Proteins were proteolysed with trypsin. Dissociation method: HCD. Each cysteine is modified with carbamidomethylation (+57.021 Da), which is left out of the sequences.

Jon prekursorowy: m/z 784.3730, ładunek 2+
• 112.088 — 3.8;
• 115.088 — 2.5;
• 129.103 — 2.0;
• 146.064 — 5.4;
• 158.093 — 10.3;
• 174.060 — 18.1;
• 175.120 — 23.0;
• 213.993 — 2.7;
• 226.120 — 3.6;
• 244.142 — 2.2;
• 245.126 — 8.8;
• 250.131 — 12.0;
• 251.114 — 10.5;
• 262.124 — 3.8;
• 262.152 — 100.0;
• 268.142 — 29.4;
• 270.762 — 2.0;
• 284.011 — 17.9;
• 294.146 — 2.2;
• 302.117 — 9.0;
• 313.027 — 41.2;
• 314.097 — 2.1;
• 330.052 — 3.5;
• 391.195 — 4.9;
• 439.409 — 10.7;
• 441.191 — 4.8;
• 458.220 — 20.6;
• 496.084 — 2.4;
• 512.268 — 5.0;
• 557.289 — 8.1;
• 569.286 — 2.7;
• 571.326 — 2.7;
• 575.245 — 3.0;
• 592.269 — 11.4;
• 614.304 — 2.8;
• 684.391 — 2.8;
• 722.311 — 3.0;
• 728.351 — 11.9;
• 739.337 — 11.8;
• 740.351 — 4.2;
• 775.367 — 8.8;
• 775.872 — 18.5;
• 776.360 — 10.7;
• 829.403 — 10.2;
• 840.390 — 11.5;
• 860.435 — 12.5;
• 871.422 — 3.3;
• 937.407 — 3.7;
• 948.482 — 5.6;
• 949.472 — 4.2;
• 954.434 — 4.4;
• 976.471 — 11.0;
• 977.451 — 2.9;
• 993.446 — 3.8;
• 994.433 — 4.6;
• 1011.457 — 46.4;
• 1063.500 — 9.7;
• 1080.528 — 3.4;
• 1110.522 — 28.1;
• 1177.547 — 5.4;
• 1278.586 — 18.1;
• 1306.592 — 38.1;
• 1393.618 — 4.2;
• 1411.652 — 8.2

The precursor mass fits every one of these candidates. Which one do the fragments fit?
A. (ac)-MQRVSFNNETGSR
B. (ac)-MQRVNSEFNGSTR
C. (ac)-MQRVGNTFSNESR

The answer is (ac)-MQRVGNTFSNESR, option C. Counting the matched b and y ions gives 10 for A, 8 for B and 21 for C.

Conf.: 99%
Annotated peaks: [(112.088, "immonium R-NH3"), (146.064, "a1"), (158.093, "y1-NH3"), (174.060, "b1"), (175.120, "y1"), (244.142, "y2-H2O"), (245.126, "y2-NH3"), (262.152, "y2"), (302.117, "b2"), (391.195, "y3"), (441.191, "b3-NH3"), (458.220, "b3"), (557.289, "b4"), (575.245, "y5-NH3"), (592.269, "y5"), (614.304, "b5"), (722.311, "y6-NH3"), (728.351, "b6"), (739.337, "y6"), (775.367, "parent-H2O²⁺"), (829.403, "b7"), (840.390, "y7"), (937.407, "y8-NH3"), (948.482, "a8"), (954.434, "y8"), (976.471, "b8"), (993.446, "y9-H2O"), (994.433, "y9-NH3"), (1011.457, "y9"), (1063.500, "b9"), (1110.522, "y10"), (1177.547, "b10"), (1278.586, "a11"), (1306.592, "b11"), (1393.618, "b12")]